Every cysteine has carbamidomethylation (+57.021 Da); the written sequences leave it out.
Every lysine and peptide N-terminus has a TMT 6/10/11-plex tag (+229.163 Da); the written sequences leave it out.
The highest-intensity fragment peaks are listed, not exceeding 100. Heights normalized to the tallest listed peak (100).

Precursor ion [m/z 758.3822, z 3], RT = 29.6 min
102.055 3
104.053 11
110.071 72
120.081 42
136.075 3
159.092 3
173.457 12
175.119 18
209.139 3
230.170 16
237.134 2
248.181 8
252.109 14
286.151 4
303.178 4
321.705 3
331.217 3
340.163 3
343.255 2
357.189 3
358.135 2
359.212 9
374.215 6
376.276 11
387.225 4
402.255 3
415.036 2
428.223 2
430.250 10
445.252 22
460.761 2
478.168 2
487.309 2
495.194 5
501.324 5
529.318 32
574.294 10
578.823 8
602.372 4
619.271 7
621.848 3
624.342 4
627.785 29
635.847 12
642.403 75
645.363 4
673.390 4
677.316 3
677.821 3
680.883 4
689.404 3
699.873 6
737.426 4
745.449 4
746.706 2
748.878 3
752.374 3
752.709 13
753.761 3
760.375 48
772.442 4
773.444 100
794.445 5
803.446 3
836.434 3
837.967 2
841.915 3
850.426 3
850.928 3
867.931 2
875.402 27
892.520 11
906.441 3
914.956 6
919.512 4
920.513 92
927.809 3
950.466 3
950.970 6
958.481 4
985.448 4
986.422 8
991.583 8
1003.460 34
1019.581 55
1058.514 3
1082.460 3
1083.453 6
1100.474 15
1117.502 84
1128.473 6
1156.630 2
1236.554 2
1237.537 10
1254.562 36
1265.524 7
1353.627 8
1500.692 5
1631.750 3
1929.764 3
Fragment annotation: 175.119 = y1, 303.178 = y2, 374.215 = y3, 445.252 = y4, 574.294 = y5, 760.375 = y6, 875.402 = y7, 1003.460 = y8, 1117.502 = y9, 1254.562 = y10, 627.785 = y10++, 1353.627 = y11, 677.316 = y11++, 1500.692 = y12, 1631.750 = y13, 359.212 = b1, 430.250 = b2, 529.318 = b3, 642.403 = b4, 773.444 = b5, 920.513 = b6, 1019.581 = b7, 1156.630 = b8, 578.823 = b8++, 635.847 = b9++, 699.873 = b10++, 850.426 = b12++, 914.956 = b13++, 950.466 = b14++, 286.151 = y2-NH3, 357.189 = y3-NH3, 428.223 = y4-NH3, 985.448 = y8-H2O, 1100.474 = y9-NH3, 1236.554 = y10-H2O, 1237.537 = y10-NH3, 619.271 = y10-NH3++, 748.878 = b11-NH3++, 841.915 = b12-NH3++, 906.441 = b13-NH3++, 331.217 = a1, 402.255 = a2, 501.324 = a3, 745.449 = a5, 892.520 = a6, 991.583 = a7, 752.374 = parent-H2O+++, 752.709 = parent-NH3+++, 209.139 = int VH-CO, 237.134 = int VH, 252.109 = int HN, 358.135 = int NQD, 495.194 = int HNQD, 102.055 = imm. E, 104.053 = imm. M, 110.071 = imm. H, 120.081 = imm. F, 159.092 = imm. W, 230.170 = tag ion, 677.821 = y11++ M+1, 850.928 = b12++ M+1, 950.970 = b14++ M+1
Top candidate: EAVLMFVHNQDWEAAQR
Conf.: near certain
Could also be: nothing close
Molecular formula: C98[13C]4H154N27[15N]O29S
Mass error: -0.6 ppm
Intensity explained: 87%
From protein: Intraflagellar transport protein 172 homolog (IFT172, Q9UG01)
Position in protein: 1173-1189
Order taken from the database: none

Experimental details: Derived from Homo sapiens. Sample details: material: sperm from semen; clinical group: normal. For digestion, trypsin was used. Acquisition: HCD on Orbitrap Fusion.